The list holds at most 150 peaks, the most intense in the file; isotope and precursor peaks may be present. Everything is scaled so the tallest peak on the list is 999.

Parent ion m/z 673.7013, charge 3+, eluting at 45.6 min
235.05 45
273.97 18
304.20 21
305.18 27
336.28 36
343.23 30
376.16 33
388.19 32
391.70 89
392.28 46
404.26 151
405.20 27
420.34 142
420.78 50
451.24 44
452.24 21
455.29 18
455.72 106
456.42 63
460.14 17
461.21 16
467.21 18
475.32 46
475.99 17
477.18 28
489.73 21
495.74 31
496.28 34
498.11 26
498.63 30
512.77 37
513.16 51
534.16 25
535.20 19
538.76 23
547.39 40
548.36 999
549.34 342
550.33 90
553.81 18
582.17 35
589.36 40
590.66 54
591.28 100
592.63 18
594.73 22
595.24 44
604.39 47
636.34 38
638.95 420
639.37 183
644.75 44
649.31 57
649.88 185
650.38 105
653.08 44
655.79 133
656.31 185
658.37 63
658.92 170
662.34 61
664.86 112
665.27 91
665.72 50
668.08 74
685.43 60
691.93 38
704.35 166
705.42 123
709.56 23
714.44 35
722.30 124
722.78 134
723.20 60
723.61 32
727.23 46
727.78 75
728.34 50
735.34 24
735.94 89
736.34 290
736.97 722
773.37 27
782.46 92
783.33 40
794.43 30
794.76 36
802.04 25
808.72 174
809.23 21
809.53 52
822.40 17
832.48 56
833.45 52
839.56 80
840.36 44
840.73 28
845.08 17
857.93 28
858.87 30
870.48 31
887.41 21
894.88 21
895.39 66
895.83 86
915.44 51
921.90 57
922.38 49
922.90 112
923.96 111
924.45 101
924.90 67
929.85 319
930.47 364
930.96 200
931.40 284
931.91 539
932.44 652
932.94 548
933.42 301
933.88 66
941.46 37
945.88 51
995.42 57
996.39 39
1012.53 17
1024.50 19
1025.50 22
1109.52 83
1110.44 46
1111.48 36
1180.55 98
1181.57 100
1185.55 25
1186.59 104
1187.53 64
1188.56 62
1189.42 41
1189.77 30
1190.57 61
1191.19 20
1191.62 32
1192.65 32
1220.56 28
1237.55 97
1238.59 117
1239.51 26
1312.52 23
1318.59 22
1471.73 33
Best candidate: [+304.2071]-VANDQYNAGPHPK[+304.2071] 99%
PTMs: a TMTpro tag on the N-terminus and a TMTpro tag on K13
Bond coverage: 12 of 12
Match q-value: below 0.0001
Source protein: Putative secreted transglycosylase (KY5_3820c, A0A291QB95)
Taxon: Streptomyces formicae
Order not shown by the fragments: none
Ions assigned: y2+ = 548.36, y2+ iso1 = 549.34, b11++ = 736.34, y12++ = 808.72, b4+ = 704.35, b1+ = 404.26, y5++ = 420.34, y6++ = 455.72, b8++ = 591.28, b8+ = 1180.55, b9+ = 1237.55, y4+ = 782.46, y4++ = 391.70, b7+ = 1109.52, y5+ = 839.56, y3+ = 685.43, b6+ = 995.42, b5+ = 832.48, b7+ iso1 = 1110.44, b2+ = 475.32, y1+ = 451.24, y5+ iso1 = 840.36, b3+ = 589.36, y4+ iso1 = 783.33, b6+ iso1 = 996.39, b11+ = 1471.73, b1+ iso1 = 405.20, y7+ = 1024.50

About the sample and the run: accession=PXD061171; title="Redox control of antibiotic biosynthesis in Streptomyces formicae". Sample: Streptomyces formicae. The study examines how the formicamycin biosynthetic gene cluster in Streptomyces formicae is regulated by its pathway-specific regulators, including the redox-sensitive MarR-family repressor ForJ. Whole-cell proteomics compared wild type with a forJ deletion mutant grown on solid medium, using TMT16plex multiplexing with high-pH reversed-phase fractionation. Conditions of this sample: material: whole-cell biomass; medium: SFM agar; time: 5 days growth. enzyme=trypsin. Peptides were fragmented with CID and the spectra were recorded on Orbitrap Eclipse. Fragments were measured at unit resolution, so match them within 0.5 m/z.